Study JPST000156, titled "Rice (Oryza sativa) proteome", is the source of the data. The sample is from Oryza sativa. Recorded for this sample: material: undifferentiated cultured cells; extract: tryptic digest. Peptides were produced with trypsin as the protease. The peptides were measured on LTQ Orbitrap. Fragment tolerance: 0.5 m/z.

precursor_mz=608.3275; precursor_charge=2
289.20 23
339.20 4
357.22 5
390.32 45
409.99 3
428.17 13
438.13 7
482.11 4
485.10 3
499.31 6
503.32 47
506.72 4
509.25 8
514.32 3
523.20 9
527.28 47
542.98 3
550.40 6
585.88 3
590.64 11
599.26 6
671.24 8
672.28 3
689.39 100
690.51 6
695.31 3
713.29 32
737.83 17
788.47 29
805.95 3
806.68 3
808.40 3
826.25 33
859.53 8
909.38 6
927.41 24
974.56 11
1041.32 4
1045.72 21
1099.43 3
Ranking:
  AVADAVWLTNR | confident, 99%
Monoisotopic mass: 1214.6408 Da
Precursor mass error: -0.3 ppm
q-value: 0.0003
Taxon: Oryza sativa
Observed mass: 1214.640 Da
Residues the ladder does not order: A1-V2, N10-R11
Peak identities: 689.39 = y5, 503.32 = y4, 527.28 = b6, 390.32 = y3, 713.29 = b7, 788.47 = y6, 927.41 = b9, 289.20 = y2, 1045.72 = y9, 428.17 = b5, 974.56 = y8, 523.20 = y9 2+, 509.25 = b6-H2O, 859.53 = y7, 599.26 = precursor-H2O 2+, 499.31 = a6, 690.51 = y5 isotope, 357.22 = b4, 339.20 = b4-H2O, 808.40 = b8-H2O, 514.32 = y9-H2O 2+, 695.31 = b7-H2O